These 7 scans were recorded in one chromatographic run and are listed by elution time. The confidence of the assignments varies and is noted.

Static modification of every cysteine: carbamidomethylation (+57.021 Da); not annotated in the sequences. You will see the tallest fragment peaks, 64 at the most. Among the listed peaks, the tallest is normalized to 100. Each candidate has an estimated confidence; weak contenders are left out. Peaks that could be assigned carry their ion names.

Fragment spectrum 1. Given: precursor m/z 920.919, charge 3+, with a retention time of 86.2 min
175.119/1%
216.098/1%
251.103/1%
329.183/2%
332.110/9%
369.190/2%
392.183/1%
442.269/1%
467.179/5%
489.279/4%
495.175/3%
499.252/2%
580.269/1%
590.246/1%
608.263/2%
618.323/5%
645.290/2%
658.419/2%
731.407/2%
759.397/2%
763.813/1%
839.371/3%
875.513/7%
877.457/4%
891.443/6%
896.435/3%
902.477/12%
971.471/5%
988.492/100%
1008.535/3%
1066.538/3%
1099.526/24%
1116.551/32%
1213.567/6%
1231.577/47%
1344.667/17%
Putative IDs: no reliable match
Part of the spectrum fits: TDDYLDQPCLETVNR (2+), giving 175.119 (y1), 332.110 (b3), 489.279 (y4), 495.175 (b4), 618.323 (y5), 731.407 (y6), 988.492 (y8), 1116.551 (y9), 1231.577 (y10)

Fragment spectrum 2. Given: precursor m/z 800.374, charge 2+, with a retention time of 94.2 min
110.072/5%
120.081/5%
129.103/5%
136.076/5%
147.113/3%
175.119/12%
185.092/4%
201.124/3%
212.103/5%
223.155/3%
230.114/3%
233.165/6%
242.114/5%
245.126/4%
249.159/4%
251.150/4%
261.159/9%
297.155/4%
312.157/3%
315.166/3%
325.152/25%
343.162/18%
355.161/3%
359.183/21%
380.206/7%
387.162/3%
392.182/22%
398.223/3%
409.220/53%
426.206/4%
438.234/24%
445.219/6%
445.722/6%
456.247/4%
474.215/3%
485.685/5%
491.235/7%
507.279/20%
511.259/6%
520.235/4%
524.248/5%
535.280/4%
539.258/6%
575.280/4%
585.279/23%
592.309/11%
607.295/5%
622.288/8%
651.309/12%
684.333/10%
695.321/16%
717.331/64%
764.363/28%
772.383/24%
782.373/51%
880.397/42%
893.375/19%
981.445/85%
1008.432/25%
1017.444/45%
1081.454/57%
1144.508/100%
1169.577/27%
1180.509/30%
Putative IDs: unassigned

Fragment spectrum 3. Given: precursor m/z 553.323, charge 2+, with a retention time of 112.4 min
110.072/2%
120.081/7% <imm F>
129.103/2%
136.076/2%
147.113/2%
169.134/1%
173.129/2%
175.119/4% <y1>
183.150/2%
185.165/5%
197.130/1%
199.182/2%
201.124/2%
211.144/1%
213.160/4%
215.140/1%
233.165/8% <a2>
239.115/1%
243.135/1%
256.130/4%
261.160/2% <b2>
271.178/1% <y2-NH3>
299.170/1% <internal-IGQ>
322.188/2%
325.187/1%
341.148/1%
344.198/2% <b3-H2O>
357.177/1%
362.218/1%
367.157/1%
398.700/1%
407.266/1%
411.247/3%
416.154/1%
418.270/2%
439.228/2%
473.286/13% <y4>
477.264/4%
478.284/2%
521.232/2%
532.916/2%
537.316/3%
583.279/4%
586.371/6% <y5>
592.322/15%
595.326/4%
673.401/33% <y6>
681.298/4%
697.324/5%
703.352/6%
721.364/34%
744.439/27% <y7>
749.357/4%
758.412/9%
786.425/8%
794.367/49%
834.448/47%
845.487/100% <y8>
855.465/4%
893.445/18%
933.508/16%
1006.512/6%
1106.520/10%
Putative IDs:
- FLTASIGQLR, very high
Share of listed intensity explained: 40%

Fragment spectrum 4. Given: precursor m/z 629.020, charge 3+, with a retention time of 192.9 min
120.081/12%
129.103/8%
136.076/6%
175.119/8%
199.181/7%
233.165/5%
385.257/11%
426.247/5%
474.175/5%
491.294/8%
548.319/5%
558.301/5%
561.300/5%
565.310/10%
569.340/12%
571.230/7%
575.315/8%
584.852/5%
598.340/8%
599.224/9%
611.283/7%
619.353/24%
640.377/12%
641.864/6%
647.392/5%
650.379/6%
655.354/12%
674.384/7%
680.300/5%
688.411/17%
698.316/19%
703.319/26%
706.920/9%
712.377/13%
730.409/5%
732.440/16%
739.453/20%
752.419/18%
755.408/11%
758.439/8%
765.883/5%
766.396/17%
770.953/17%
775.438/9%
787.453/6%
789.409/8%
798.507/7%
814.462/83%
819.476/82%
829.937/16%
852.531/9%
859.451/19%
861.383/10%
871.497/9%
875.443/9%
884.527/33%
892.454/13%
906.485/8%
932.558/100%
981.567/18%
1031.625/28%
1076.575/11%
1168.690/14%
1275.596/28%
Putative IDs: not identified

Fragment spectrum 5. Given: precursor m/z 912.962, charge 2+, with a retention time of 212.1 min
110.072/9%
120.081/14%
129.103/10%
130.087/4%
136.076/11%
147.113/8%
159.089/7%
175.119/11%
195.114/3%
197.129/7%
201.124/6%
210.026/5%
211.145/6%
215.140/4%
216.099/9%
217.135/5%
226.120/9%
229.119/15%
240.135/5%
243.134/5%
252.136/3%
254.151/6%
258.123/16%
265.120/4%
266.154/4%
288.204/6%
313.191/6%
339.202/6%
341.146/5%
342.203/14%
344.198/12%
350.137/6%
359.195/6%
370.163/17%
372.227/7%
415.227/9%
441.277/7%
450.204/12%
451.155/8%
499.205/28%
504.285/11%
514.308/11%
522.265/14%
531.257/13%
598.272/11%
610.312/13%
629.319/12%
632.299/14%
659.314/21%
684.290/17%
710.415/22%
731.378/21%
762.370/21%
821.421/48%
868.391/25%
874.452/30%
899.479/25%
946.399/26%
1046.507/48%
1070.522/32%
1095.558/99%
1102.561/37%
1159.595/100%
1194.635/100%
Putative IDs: unknown

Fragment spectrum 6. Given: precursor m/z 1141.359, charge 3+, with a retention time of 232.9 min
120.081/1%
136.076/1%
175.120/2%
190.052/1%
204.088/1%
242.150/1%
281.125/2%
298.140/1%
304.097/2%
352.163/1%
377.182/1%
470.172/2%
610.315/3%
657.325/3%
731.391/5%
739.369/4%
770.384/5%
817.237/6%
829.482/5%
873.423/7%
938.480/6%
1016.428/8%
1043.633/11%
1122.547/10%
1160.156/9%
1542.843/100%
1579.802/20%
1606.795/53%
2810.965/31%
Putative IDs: no confident match

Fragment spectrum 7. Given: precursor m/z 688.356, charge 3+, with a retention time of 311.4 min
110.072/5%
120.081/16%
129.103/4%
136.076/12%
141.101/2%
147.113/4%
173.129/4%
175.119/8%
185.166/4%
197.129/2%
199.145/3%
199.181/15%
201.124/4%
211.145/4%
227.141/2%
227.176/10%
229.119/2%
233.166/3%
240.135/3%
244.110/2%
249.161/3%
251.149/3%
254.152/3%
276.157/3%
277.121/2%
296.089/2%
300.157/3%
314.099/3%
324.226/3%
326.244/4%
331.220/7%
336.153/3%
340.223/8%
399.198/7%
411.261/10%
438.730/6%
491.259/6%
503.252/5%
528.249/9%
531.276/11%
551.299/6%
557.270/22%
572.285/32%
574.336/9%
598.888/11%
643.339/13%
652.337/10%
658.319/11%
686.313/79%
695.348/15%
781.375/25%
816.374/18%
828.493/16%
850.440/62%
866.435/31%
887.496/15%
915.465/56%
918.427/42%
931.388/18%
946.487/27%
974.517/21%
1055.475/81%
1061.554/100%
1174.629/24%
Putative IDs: no reliable match

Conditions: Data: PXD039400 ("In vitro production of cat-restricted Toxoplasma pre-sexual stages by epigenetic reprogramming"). The study's record names Homo sapiens and Toxoplasma gondii RH. Conditions of this sample: strain: RH AP2XII-1 mAID / AP2XI-2 mAID; material: infected human foreskin fibroblast cells; genotype: AP2XII-1 and AP2XI-2 conditional double knockdown (auxin-inducible degron); treatment: indole-3-acetic acid (AP2 depletion); time: 48 h; medium: DMEM with 10% fetal bovine serum. The enzyme used for digestion was trypsin. Instrument of acquisition: Q Exactive HF.